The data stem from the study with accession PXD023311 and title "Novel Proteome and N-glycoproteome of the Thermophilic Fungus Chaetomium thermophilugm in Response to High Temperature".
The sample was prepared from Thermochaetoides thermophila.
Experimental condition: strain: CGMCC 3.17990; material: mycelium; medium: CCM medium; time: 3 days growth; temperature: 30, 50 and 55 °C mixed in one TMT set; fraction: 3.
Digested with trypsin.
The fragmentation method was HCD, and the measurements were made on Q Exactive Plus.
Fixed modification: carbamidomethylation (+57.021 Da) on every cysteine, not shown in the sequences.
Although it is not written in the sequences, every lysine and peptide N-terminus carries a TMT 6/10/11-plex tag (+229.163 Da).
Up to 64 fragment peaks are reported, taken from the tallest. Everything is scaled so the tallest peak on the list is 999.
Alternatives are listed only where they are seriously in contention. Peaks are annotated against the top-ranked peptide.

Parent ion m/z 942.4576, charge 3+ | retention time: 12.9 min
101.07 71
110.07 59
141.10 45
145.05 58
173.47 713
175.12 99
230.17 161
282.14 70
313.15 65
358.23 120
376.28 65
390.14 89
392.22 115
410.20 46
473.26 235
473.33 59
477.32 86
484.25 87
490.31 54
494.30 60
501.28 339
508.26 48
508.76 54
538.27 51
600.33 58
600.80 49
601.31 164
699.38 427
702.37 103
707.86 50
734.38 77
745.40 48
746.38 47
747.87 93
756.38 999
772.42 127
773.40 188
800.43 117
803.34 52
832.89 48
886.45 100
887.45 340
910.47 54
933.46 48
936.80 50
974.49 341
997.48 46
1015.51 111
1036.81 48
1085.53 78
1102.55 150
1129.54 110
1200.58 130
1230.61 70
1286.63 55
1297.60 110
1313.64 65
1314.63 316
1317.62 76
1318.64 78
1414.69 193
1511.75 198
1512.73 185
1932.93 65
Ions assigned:
y15++ 756.38
y7 699.38
y10 974.49
b6 887.45
y5 501.28
b10 1314.63
b2 473.26
y15 1511.75
y14 1414.69
b5 773.40
b3 601.31
tag ion 230.17
y11 1102.55
b9 1200.58
b1 358.23
y8 800.43
b7 1015.51
b8 1129.54
b10-NH3 1297.60
b4 702.37
y1 175.12
y15-NH3++ 747.87
y5-NH3 484.25
y13 isotope 1318.64
y11-NH3 1085.53
y13 1317.62
immonium Q 101.07
int. PPS 282.14
y12 1230.61
int. PSQ 313.15
a10 1286.63
int. PPSQQ 538.27
y14++ 707.86
a5 745.40
b7-H2O 997.48
int. PPSQ 410.20
Putative peptide: QN[Deamidated]QTANQNANPPSQQSSTPTPGATR [98%]
Elemental formula: C111[13C]4H186N37[15N]O45; Calculated monoisotopic mass: 2824.3539 Da; Bond coverage: 19 of 24; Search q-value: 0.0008; Source protein: RRM domain-containing protein (CTHT_0002050, G0RZ83); Position in protein: 534-558; Taxon: Chaetomium thermophilum